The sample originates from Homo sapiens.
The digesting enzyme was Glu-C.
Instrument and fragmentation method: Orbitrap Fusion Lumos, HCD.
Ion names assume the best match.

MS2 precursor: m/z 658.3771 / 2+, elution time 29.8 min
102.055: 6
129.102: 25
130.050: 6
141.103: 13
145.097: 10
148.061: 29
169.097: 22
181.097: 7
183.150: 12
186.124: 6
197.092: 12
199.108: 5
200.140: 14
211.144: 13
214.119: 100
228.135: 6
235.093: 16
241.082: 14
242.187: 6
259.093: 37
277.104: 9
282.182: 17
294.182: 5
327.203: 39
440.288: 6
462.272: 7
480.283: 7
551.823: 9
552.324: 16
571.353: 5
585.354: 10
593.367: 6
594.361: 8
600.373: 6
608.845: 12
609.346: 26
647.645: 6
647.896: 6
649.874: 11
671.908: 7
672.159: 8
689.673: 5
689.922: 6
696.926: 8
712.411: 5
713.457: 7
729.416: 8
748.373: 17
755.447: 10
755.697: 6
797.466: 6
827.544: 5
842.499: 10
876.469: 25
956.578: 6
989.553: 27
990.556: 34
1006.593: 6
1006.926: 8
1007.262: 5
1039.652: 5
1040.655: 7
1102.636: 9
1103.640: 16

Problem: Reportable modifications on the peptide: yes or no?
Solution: None to report.

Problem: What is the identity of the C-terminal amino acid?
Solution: E (glutamate).

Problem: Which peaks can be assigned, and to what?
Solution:
- immonium E, 102.055
- y1-H2O, 130.050
- y1, 148.061
- a2, 186.124
- b2-NH3, 197.092
- int NI-CO, 200.140
- b2, 214.119
- int NI, 228.135
- int LK, 242.187
- y2-H2O, 259.093
- y2, 277.104
- b3, 327.203
- b4, 440.288
- y9++, 551.823
- y10++, 608.845
- y6, 748.373
- y7, 876.469
- y8, 989.553
- y8 isotope, 990.556
- b9, 1039.652
- y9, 1102.636

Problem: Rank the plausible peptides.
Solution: VNILKKTLEEE
Chance of being right: 99%
Runners-up: -